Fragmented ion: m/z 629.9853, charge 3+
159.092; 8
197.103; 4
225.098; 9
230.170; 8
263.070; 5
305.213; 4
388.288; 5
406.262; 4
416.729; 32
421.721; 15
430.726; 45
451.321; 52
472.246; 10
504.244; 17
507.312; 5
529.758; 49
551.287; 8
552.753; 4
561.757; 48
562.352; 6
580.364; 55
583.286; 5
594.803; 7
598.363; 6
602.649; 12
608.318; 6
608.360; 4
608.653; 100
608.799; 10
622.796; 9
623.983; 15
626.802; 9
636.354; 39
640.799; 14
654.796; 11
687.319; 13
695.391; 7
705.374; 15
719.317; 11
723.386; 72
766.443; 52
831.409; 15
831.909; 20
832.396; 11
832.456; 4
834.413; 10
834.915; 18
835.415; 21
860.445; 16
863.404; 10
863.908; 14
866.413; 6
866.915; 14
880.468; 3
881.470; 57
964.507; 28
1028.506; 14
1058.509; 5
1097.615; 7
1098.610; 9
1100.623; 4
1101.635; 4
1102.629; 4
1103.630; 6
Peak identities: 451.321 = y_1, 580.364 = y_2, 766.443 = y_3, 881.470 = y_4, 1028.506 = y_5, 583.286 = y_6(2+), 626.802 = y_7(2+), 406.262 = b_1, 507.312 = b_2, 636.354 = b_3, 723.386 = b_4, 860.445 = b_5, 430.726 = b_5(2+), 504.244 = b_6(2+), 561.757 = b_7(2+), 654.796 = b_8(2+), 719.317 = b_9(2+), 562.352 = y_2-H2O, 964.507 = y_5-CH4SO, 551.287 = y_6-CH4SO(2+), 594.803 = y_7-CH4SO(2+), 705.374 = b_4-H2O, 421.721 = b_5-H2O(2+), 1058.509 = b_7-CH4SO, 552.753 = b_7-H2O(2+), 608.360 = a_3, 695.391 = a_4, 608.653 = precursor-CH4SO(3+), 623.983 = precursor-H2O(3+), 197.103 = internal SH-CO, 225.098 = internal SH, 263.070 = internal M[Oxidation]D, 159.092 = Imm-W, 305.213 = whole tag
Proposed peptides: {"[TMTpro]-TTESHM[Oxidation]DWEK[TMTpro]": "high"}
Precursor mass error: +0.6 ppm; Matched intensity: 68%; Cleavages seen: 9 of 9; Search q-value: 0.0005; Protein: Nucleolar transcription factor 1 (Ubtf, P25976); Position in protein: 48-57; Precursor neutral mass: 1886.934 Da

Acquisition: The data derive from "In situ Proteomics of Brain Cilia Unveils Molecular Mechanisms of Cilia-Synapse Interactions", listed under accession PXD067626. Sampled organism(s): Mus musculus. Sample conditions: extract: streptavidin-enriched biotinylated proteins; fraction: fraction 4. For digestion, trypsin was used. Fragment ions were generated by HCD.